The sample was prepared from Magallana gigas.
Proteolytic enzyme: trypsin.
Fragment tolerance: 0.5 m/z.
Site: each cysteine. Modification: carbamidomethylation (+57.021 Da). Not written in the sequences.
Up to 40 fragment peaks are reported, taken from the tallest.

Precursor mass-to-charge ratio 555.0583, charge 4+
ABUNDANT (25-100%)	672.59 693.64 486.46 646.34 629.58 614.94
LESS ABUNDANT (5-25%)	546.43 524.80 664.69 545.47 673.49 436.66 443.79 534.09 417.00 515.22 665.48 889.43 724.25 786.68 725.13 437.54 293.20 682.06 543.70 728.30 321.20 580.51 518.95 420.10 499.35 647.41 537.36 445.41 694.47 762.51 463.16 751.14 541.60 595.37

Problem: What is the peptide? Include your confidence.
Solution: HKIPVIALVGNDAGWTQIER
Confidence: 99%

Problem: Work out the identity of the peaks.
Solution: y4 = 545.47, y5 = 646.34, y7 = 889.43, y7^2+ = 445.41, y10^2+ = 595.37, b9^2+ = 486.46, b10^2+ = 515.22, b12^2+ = 629.58, b12^3+ = 420.10, b13^3+ = 443.79, b14^2+ = 693.64, b15^2+ = 786.68, b15^3+ = 524.80, y11-H2O^2+ = 614.94, y6^2+ or y3 = 417.00, y5 isotope = 647.41

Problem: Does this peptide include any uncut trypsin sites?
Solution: 1 in total, after K2.

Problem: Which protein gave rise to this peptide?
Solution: 2-hydroxyacyl-CoA lyase 2 (CGI_10016018, K1QG61), residues 543 to 562; it is shared, with other genes numbering 1.